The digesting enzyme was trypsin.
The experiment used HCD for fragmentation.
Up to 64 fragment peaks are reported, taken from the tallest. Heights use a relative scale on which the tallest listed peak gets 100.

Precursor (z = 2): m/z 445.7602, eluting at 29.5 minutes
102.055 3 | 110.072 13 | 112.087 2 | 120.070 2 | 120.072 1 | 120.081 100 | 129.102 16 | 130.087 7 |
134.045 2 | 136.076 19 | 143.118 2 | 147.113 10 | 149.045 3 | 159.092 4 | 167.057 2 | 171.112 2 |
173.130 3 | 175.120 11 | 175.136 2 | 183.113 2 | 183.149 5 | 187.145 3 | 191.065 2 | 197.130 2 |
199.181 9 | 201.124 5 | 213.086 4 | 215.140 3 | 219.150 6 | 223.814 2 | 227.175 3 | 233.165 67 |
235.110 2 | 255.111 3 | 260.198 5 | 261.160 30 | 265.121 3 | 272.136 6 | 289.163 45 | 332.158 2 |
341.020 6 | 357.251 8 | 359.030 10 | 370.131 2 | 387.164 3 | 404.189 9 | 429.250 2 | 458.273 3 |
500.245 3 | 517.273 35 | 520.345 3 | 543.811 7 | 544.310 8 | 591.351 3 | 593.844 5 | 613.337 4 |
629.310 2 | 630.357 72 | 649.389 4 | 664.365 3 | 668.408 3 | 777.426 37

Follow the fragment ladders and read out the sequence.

With a charge of 2+, the precursor at m/z 445.7602 amounts to 889.506 Da as a neutral molecule.

y fragments, read from the C-terminus, starting with one water and one proton (19.018):
y1 175.120: +156.102 = R
y2 289.163: +114.043 = N
y3 404.189: +115.026 = D
y4 517.273: +113.084 = L/I
y5 630.357: +113.084 = L/I
y6 777.426: +147.069 = F
What is left from the last y ion to MH+: 113.09 = L/I

Sequence matched: IFILDNR (theoretical mass 889.502 Da). The steps do not tell L from I, so the letters chosen there are not shown by the ladders.

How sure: confident, 99%
Fragment assignments:
175.120 → y1+
289.163 → y2+
404.189 → y3+
517.273 → y4+
630.357 → y5+
777.426 → y6+
261.160 → b2+
272.136 → y2-NH3+
387.164 → y3-NH3+
500.245 → y4-NH3+
613.337 → y5-NH3+
233.165 → a2+
199.181 → internal-IL-CO
227.175 → internal-IL
112.087 → imm R-NH3
120.081 → imm F